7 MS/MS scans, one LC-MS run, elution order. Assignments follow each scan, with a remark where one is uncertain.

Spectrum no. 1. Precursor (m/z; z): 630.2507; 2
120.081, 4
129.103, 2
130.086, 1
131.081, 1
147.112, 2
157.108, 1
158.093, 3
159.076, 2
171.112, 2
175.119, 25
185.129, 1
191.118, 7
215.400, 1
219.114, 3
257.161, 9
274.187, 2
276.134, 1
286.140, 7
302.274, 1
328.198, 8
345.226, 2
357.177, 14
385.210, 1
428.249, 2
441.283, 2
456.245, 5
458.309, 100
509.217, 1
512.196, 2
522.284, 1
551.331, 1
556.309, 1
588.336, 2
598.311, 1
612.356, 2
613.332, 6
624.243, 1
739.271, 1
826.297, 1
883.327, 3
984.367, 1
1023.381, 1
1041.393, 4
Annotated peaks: y1 +R 175.119 | y4 +SSC[Carbamidomethyl] 509.217 | y5 +D 624.243 | y6 +D 739.271 | y7 +S 826.297 | y8 +G 883.327 | y9 +T 984.367 | y10 +G 1041.393 | b2 +AF 219.114 | b3 +G 276.134 | y1-H2O 157.108 | y1-NH3 158.093 | y10-H2O 1023.381 | y10-H2O^2+ 512.196 | a2 191.118 | imm F 120.081
Candidate peptides: {"AFGTGSDDSSC[Carbamidomethyl]R": "99%"}

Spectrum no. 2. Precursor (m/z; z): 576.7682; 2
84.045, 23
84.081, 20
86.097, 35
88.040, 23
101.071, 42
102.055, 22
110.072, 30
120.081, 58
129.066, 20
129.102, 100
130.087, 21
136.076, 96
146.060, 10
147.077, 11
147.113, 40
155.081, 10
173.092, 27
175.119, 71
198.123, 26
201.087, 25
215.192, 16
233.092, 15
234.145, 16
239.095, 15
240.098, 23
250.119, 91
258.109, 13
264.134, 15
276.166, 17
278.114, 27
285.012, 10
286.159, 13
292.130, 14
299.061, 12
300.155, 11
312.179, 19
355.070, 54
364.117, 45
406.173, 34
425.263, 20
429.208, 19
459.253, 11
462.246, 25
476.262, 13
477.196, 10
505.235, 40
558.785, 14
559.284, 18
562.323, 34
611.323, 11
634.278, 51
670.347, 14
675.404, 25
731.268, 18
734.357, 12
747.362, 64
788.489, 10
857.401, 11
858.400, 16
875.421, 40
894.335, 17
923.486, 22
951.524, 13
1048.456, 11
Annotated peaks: y1 +R 175.119 | y5 505.235 | y6 +E 634.278 | y7 +I 747.362 | y8 +Q 875.421 | b2 +NY 278.114 | b3 +Q 406.173 | y8-NH3 858.400 | y8-H2O^2+ 429.208 | a2 250.119 | internal-IEG 300.155 | imm E-H2O 84.045 | imm L/I 86.097 | imm D 88.040 | imm Q 101.071 | imm E 102.055 | imm Y 136.076
Candidate peptides: {"NYQIEGSADR": "99%"}

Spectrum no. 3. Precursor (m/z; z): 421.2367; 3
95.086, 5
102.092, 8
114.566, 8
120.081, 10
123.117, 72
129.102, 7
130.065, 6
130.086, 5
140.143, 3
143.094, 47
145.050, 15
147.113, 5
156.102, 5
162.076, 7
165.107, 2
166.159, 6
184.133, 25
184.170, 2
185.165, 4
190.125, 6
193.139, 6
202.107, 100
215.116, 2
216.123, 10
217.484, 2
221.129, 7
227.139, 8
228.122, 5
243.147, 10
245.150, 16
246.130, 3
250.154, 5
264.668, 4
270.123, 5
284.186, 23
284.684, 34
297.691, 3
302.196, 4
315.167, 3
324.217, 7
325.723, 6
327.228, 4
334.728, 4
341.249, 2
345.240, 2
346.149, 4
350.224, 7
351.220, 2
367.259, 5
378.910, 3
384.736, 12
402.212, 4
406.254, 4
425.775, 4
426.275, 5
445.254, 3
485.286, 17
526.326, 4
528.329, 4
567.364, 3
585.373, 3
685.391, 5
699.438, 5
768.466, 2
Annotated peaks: y1 +K 147.113 | y6 699.438 | y6^2+ 350.224 | y1-H2O 129.102 | y1-NH3 130.086 | imm F 120.081
Candidate peptides: {"QWTFPDKLVK": "60%"}

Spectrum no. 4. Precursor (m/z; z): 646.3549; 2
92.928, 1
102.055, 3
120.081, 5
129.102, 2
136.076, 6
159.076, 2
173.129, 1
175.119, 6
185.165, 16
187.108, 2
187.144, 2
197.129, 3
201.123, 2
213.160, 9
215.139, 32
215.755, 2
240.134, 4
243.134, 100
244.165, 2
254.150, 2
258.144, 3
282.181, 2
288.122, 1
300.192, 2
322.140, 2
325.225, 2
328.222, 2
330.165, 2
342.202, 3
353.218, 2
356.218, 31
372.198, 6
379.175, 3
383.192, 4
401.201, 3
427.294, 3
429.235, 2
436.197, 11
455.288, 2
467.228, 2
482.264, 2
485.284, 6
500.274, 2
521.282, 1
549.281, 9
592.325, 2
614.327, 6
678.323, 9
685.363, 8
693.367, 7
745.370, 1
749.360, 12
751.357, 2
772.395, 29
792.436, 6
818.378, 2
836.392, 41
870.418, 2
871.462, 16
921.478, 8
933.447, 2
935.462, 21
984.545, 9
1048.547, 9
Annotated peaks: y1 +R 175.119 | y4 +FQA 521.282 | y5 +A 592.325 | y6 +T 693.367 | y7 +V 792.436 | y8 +E 921.478 | b3 +VGT 258.144 | b5 +IE 500.274 | b3-H2O 240.134 | b4-H2O 353.218 | b5-H2O 482.264 | a2 129.102 | imm E 102.055 | imm F 120.081
Candidate peptides: {"VGTIEVTAFQAR": "90%"}
Probable second peptide in the scan: LEIVSAELGGM[Oxidation]R [z=2] - b2 243.134 | b3 356.218 | y3 379.175 | y4 436.197 | b4 455.288 | y5 549.281 | y6 678.323 | y7 749.360 | y8 836.392 | y9 935.462 | y10 1048.547

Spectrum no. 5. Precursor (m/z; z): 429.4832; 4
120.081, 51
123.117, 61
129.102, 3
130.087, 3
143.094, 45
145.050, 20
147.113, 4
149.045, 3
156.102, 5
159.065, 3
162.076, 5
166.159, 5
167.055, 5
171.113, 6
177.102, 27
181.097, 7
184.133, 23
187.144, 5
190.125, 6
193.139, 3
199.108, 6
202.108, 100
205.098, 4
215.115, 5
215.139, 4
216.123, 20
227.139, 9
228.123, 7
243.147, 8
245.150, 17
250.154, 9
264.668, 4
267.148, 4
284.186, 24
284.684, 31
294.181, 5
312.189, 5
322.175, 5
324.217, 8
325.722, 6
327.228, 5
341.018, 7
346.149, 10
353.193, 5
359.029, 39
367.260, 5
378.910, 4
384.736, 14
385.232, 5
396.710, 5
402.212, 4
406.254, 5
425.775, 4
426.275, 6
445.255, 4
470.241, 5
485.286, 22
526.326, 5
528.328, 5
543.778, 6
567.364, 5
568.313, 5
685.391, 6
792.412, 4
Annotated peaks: y1 +K 147.113 | y6^2+ 353.193 | y7 +S 792.412 | y7^2+ 396.710 | y8^2+ +F 470.241 | y9^2+ +F 543.778 | b2 +GF 205.098 | y1-H2O 129.102 | y1-NH3 130.087 | y2-NH3 267.148 | a2 177.102 | imm F 120.081
Candidate peptides: {"GFPTLLFFSHGNLHK": "99%"}

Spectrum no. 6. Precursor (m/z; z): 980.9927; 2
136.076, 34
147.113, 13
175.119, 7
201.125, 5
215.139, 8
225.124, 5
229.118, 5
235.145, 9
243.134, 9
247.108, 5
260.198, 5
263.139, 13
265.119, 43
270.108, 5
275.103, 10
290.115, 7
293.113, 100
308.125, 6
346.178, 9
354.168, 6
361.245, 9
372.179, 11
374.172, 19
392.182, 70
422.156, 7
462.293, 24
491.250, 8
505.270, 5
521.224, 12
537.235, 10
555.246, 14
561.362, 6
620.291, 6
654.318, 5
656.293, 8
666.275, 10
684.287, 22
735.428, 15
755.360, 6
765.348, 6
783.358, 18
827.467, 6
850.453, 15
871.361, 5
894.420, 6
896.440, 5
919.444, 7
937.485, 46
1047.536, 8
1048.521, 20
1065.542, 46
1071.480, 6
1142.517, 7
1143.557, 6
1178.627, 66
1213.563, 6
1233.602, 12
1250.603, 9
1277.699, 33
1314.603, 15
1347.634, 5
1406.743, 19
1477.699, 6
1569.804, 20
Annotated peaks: y1 +K 147.113 | y2 +L 260.198 | y3 +T 361.245 | y4 +T 462.293 | y5 +V 561.362 | y7 +SS 735.428 | y8 +D 850.453 | y9 +S 937.485 | y10 +Q 1065.542 | y11 +I 1178.627 | y12 +V 1277.699 | y13 +E 1406.743 | y14 +Y 1569.804 | b2 +EY 293.113 | b3 +V 392.182 | b4 +Y 555.246 | b5 +E 684.287 | b6 +V 783.358 | b7 +I 896.440 | y10-H2O 1047.536 | y10-NH3 1048.521 | b2-H2O 275.103 | b3-H2O 374.172 | b4-H2O 537.235 | b5-H2O 666.275 | b6-H2O 765.348 | a2 265.119 | a5 656.293 | a6 755.360 | internal-VT 201.125 | internal-TL 215.139 | internal-EV 229.118 | internal-YV-CO 235.145 | internal-YV 263.139 | internal-VYEV 491.250 | internal-YEVI 505.270 | imm Y 136.076
Candidate peptides: {"EYVYEVIQSDSSVTTLK": "99%"}

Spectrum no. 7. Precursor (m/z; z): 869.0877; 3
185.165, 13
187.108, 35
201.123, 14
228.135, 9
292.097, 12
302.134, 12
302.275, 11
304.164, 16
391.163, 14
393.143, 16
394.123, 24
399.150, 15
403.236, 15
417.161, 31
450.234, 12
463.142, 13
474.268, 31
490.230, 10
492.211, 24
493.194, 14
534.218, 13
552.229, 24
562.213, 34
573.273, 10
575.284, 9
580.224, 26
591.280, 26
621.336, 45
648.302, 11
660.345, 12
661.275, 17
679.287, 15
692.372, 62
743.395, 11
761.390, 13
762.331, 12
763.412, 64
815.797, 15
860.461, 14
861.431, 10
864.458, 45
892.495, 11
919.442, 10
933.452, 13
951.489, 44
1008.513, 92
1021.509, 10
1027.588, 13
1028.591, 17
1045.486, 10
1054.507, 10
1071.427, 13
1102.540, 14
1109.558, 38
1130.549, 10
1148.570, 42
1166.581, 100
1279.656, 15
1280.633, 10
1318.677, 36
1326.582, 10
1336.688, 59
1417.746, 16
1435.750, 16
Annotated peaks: y2 +ER 304.164 | y3 +V 403.236 | y4 +A 474.268 | y5 +F 621.336 | y6 +A 692.372 | y7 +A 763.412 | y8 +T 864.458 | y9 +S 951.489 | y10 +G 1008.513 | y11 +T 1109.558 | y12 +G 1166.581 | y13 +L 1279.656 | y14 +G 1336.688 | y15 +V 1435.750 | b2 +SV 187.108 | b3 +D 302.134 | b4 +D 417.161 | b5 +Y 580.224 | b6 +V 679.287 | b10 1071.427 | b13 +VVG 1326.582 | y12-H2O 1148.570 | y12-NH3^2+ 575.284 | y14-H2O 1318.677 | y15-H2O 1417.746 | y18-NH3^2+ 861.431 | b4-H2O 399.150 | b5-H2O 562.213 | b6-H2O 661.275 | b7-H2O 762.331 | a5 552.229 | internal-VT 201.123 | internal-GLG 228.135 | internal-SGM[Oxidation] 292.097 | internal-SGM[Oxidation]V 391.163 | internal-TSGM[Oxidation] 393.143 | internal-DDY 394.123 | internal-VDDY 493.194
Candidate peptides: {"SVDDYVTSGM[Oxidation]VVGLGTGSTAAFAVER": "99%"}

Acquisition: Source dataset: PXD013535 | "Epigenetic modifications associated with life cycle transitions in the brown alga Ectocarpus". Species sampled: Ectocarpus siliculosus. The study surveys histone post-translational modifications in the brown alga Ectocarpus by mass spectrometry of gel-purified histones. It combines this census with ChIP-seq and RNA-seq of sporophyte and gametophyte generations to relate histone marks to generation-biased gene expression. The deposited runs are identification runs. Conditions of this sample: strain: Ec32; material: histones from isolated nuclei; extract: acid-extracted histones, SDS-PAGE gel band, protease digest. Digestion enzyme: trypsin. Data were collected with HCD fragmentation on Q Exactive HF-X.